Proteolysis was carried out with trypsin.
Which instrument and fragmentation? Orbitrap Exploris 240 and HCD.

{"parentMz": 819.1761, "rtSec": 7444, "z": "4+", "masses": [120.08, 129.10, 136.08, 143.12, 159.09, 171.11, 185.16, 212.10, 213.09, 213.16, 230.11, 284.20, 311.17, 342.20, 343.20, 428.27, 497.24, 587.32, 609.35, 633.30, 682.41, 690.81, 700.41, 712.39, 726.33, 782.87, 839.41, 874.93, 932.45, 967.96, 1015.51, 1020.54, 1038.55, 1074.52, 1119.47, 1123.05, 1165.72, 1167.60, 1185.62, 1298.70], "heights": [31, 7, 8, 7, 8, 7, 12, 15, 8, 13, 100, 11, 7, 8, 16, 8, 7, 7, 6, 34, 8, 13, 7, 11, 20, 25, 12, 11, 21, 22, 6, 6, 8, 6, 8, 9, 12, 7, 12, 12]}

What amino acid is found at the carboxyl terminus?
Arginine (R).

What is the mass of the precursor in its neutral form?
3272.675 Da, which is the difference m/z − 1.00728 multiplied by 4.

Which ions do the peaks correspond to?
428.27 = y3, 633.30 = y10^2+, 690.81 = y11^2+, 726.33 = y12^2+, 782.87 = y13^2+, 839.41 = y14^2+, 874.93 = y15^2+, 932.45 = y16^2+, 967.96 = y17^2+, 1074.52 = y19^2+, 1123.05 = y20^2+, 213.16 = b2, 342.20 = b3, 682.41 = b6, 185.16 = a2, 143.12 = int(VA-CO), 171.11 = int(VA), 212.10 = int(PN), 311.17 = int(PNV), 497.24 = int(PNVAD), 120.08 = Imm-F, 136.08 = Imm-Y

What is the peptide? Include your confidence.
VLEINLVTFPNVADAILAN[Deamidated]GMFSHYDRPR
P(correct): 98%

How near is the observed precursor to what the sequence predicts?
Error +3.1 ppm vs. calculated m/z 819.1736.

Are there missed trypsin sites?
Missed sites: 0.